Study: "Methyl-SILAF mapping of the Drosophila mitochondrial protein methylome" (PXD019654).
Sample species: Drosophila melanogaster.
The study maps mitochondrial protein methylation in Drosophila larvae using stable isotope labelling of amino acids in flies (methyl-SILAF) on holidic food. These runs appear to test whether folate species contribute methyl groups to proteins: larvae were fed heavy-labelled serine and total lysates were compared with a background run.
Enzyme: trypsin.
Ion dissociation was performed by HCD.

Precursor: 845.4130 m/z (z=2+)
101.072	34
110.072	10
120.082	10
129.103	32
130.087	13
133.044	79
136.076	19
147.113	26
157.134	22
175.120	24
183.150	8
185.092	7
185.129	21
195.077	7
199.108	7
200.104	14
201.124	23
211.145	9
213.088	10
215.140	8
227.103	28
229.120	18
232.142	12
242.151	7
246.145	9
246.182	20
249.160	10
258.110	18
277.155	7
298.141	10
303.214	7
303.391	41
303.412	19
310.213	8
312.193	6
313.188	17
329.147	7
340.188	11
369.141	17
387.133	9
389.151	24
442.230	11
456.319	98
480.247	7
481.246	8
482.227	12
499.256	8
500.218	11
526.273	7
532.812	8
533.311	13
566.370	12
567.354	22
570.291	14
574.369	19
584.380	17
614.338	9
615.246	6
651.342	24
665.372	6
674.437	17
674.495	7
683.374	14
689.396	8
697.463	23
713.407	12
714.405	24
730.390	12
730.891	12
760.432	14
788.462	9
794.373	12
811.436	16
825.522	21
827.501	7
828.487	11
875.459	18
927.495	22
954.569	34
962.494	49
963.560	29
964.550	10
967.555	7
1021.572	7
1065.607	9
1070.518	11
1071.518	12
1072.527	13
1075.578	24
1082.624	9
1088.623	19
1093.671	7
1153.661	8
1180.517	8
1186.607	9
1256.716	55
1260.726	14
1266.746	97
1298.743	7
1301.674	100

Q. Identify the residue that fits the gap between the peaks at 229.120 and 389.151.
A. A difference of 160.031 is observed; it matches cysteine (C) with carbamidomethylation, residue mass 160.031.

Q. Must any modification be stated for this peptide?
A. Yes, as follows: carbamidomethylation on C3.

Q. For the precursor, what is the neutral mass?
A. The value is 1688.811 Da, the product of (m/z − 1.00728) and 2.

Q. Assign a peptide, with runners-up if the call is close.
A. DIC[Carbamidomethyl]PEISDADTGKIR
Posterior probability: 99%

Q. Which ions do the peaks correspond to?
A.
imm. C(cam): 133.044
y1+: 175.120
a2+: 201.124
b2+: 229.120
internal PEI: 340.188
internal C[Carbamidomethyl]PE: 387.133
b3+: 389.151
internal IC[Carbamidomethyl]PE: 500.218
y5+: 574.369
b5+: 615.246
y12++: 651.342
y6+: 689.396
y7+: 760.432
y8+: 875.459
y9+: 962.494
y10+: 1075.578
y11-H2O+: 1186.607
y12+: 1301.674

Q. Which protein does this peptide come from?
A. Medium-chain acyl-CoA ligase ACSF2, mitochondrial (Acsf2, Q9VMR6), residues 167 to 181.

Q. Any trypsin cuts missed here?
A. Missed cleavages: 1; C-terminal to K13.